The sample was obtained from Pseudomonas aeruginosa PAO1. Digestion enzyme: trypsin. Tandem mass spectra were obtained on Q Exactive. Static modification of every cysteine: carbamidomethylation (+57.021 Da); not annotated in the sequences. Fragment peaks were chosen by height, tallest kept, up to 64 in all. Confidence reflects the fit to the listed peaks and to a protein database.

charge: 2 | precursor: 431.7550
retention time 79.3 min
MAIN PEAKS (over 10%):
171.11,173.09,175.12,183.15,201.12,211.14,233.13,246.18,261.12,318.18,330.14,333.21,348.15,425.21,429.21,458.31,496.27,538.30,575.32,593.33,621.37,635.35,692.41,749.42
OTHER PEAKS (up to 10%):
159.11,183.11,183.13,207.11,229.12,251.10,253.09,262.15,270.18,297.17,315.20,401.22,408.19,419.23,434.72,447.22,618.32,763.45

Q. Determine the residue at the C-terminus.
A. Lysine, symbol K.

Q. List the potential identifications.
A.
1. LGVPYSVK [0.99]

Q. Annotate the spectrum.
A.
mz,ion
171.11,b2
246.18,y2
270.18,b3
297.17,y5²⁺
315.20,y3-H2O
330.14,int(PYS-H2O)
333.21,y3
348.15,int(PYS)
447.22,int(VPYS)
496.27,y4
575.32,y5-H2O
593.33,y5
749.42,y7

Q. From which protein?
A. Cell division protein FtsA (ftsA, P47203), residues 351 to 358.